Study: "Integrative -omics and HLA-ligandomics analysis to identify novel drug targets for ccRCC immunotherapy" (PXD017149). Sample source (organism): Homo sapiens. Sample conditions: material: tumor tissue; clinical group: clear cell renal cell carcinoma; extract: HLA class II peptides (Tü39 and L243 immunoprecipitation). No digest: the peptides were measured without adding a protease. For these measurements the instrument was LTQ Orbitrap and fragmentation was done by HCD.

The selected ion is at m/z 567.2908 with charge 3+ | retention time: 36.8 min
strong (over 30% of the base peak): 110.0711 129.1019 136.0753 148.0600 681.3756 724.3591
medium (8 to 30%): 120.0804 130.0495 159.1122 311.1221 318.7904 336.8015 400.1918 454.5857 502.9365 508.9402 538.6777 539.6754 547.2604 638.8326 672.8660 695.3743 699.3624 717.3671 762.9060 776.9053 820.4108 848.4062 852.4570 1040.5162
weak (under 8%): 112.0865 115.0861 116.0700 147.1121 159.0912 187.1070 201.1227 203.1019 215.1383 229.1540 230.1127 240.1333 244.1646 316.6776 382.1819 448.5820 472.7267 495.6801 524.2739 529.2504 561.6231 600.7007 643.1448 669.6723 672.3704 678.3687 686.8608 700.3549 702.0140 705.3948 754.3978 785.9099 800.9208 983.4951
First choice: ENRFIGMKSRGIYE (confidence 0.99)
Monoisotopic mass: 1698.8512 Da | Precursor error: -0.4 ppm | Share of listed intensity explained: 45% | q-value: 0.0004 | Protein's organism: Homo sapiens | Precursor neutral mass: 1698.851 Da
Peak annotations: [(112.0865, "immonium R-NH3"), (120.0804, "immonium F"), (130.0495, "y1-H2O"), (136.0753, "immonium Y"), (148.0600, "y1"), (311.1221, "y2"), (382.1819, "b3-H2O"), (400.1918, "b3"), (524.2739, "y13^3+"), (529.2504, "b4-H2O"), (547.2604, "b4"), (638.8326, "b11^2+"), (686.8608, "b12-NH3^2+"), (695.3743, "b12^2+"), (699.3624, "b6-H2O"), (717.3671, "b6"), (724.3591, "y6"), (776.9053, "b13^2+"), (785.9099, "y13^2+"), (820.4108, "a7"), (848.4062, "b7"), (852.4570, "y7"), (983.4951, "y8"), (1040.5162, "y9")]